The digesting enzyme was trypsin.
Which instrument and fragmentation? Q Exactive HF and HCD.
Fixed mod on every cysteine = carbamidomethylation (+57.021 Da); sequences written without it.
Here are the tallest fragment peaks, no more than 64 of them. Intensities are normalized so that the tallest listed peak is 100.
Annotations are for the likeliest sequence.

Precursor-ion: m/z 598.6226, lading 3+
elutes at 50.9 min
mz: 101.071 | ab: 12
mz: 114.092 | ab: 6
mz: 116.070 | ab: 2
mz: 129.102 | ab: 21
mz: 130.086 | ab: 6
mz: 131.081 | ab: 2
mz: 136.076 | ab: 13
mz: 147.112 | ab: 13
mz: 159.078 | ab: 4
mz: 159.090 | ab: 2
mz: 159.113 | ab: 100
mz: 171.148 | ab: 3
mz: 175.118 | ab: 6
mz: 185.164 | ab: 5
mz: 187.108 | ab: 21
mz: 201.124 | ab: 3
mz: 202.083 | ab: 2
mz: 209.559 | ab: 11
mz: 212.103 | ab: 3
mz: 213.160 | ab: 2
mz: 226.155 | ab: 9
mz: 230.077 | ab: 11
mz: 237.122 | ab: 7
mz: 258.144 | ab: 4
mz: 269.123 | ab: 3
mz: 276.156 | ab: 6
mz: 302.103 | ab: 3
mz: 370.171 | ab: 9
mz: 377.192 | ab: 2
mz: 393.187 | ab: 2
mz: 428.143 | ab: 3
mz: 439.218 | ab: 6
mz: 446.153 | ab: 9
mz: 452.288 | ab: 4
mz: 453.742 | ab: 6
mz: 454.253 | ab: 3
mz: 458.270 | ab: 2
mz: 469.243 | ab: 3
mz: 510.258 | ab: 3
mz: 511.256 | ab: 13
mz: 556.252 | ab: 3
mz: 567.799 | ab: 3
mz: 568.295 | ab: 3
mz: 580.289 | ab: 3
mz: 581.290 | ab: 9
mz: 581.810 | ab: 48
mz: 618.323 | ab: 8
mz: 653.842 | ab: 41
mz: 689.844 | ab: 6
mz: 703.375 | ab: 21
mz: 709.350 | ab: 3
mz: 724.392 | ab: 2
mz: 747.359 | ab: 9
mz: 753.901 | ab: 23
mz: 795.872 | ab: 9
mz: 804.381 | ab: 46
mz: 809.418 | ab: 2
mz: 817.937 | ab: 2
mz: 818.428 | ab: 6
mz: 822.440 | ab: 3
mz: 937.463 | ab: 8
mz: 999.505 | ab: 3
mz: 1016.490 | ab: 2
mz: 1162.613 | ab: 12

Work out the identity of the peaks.
y1 (147.11) | y2 (276.16) | y3 (439.22) | y4 (510.26) | y5 (581.29) | y6 (709.35) | y7 (822.44) | y8 (937.46) | y8²⁺ (469.24) | y10 (1162.61) | y10²⁺ (581.81) | y12²⁺ (689.84) | y13²⁺ (747.36) | y14²⁺ (804.38) | b2 (187.11) | y1-H2O (129.10) | y1-NH3 (130.09) | y2-H2O (258.14) | y14-NH3²⁺ (795.87) | a2 (159.11) | internal ND-CO (202.08) | internal PK (226.16) | internal ND (230.08) | internal NDTD (446.15) | imm. Q (101.07) | imm. Y (136.08)

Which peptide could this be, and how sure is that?
#1 SVNDTDPKDLQAAYEK, very high

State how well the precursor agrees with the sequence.
Calc. m/z 598.6233, error -1.1 ppm.